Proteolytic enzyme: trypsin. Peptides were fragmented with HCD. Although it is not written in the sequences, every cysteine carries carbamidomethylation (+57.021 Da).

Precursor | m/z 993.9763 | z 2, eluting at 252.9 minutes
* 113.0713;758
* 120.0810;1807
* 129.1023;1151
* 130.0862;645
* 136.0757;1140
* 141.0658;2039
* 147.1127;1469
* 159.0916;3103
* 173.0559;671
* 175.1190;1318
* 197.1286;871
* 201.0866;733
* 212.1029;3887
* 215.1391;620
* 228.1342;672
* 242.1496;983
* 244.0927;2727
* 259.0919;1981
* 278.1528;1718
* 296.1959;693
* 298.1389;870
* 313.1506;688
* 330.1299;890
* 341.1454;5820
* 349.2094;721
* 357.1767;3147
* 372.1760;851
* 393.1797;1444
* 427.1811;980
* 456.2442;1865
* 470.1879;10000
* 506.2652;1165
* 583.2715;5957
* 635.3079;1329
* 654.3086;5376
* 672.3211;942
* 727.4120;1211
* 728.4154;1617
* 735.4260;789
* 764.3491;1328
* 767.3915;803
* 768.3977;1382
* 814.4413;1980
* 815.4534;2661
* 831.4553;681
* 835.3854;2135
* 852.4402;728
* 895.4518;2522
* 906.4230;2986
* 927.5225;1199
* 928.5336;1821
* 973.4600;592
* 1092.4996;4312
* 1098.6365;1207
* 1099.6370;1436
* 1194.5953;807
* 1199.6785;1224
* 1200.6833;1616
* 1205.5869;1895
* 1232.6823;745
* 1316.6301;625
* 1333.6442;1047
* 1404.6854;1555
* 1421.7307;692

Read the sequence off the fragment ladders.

Precursor: m/z 993.9763; charge: 2+; neutral mass: 1985.938 Da.

y series, C-terminal end first, starting from the mass of water plus a proton (19.018):
y1 147.1127: +128.0949 = K
y2 278.1528: +131.0401 = M
y3 393.1797: +115.0269 = D
y4 506.2652: +113.0855 = L/I
y5 635.3079: +129.0427 = E
y6 764.3491: +129.0412 = E
y7 835.3854: +71.0363 = A
y8 906.4230: +71.0376 = A
y9 1092.4996: +186.0766 = W
y10 1205.5869: +113.0873 = L/I
y11 1333.6442: +128.0573 = Q
y12 1404.6854: +71.0412 = A
What remains between the final y ion and the whole peptide (MH+)? 582.26 = an unread stretch

b series from the N-terminal end, starting value H+ (1.007):
b1 141.0658: +140.0585 = P with the terminal +43.01
b2 212.1029: +71.0371 = A
b3 341.1454: +129.0425 = E
b4 470.1879: +129.0425 = E
b5 583.2715: +113.0836 = L/I
b6 654.3086: +71.0371 = A
b8 895.4518: +241.1432 = a gap that could be L/I + Q

Match = (+43.01)-PAEELAQLWAAEELDMK, mass (calc.) = 1985.940 Da. These steps cannot tell L from I.

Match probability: 99%
Assigned peaks: a1 (113.0713), y1-H2O (129.1023), y1-NH3 (130.0862), b1 (141.0658), y1 (147.1127), imm(W) (159.0916), AE internal (201.0866), b2 (212.1029), QL internal (242.1496), EE internal (259.0919), y2 (278.1528), a3 (313.1506), AEE internal (330.1299), b3 (341.1454), EEL internal (372.1760), y3 (393.1797), b4 (470.1879), y4 (506.2652), b5 (583.2715), y5 (635.3079), b6 (654.3086), y6 (764.3491), y7 (835.3854), b8 (895.4518), y8 (906.4230), y9 (1092.4996), y10 (1205.5869), y11-NH3 (1316.6301), y11 (1333.6442), y12 (1404.6854)